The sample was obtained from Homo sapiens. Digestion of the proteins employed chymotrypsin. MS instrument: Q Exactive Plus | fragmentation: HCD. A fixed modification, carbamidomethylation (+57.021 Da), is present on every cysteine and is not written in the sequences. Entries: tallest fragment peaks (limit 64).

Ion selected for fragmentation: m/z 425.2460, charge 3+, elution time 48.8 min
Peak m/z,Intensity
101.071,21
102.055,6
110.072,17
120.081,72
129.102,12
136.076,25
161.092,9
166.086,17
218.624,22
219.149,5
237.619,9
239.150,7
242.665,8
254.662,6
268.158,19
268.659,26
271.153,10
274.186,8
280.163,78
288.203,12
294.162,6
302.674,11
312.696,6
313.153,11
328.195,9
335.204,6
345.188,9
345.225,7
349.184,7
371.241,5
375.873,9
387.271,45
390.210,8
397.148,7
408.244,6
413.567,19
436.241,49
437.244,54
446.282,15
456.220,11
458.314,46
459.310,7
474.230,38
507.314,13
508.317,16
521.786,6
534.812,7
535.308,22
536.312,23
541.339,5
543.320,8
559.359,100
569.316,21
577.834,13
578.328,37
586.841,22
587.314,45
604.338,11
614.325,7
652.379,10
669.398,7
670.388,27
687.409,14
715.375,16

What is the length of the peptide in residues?
It has 11 residues.

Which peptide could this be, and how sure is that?
TSREIQTAVRL (prob. 99%)

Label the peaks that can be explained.
| m/z | ion |
|---|---|
| 101.07 | imm(Q) |
| 102.06 | imm(E) |
| 161.09 | a2 |
| 237.62 | b4^2 |
| 288.20 | y2 |
| 294.16 | b5^2 |
| 335.20 | y6-H2O^2 |
| 345.19 | b3 |
| 349.18 | b6-H2O^2 |
| 387.27 | y3 |
| 456.22 | b4-H2O |
| 458.31 | y4 |
| 474.23 | b4 |
| 534.81 | y9-NH3^2 |
| 541.34 | y5-H2O |
| 543.32 | y9^2 |
| 559.36 | y5 |
| 577.83 | y10-H2O^2 |
| 578.33 | y10-NH3^2 |
| 586.84 | y10^2 |
| 587.31 | b5 |
| 669.40 | y6-H2O |
| 670.39 | y6-NH3 |
| 687.41 | y6 |
| 715.38 | b6 |

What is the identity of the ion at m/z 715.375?
m/z 715.375 is assigned as b6, that is, the first 6 residues (TSREIQ), charge 1+.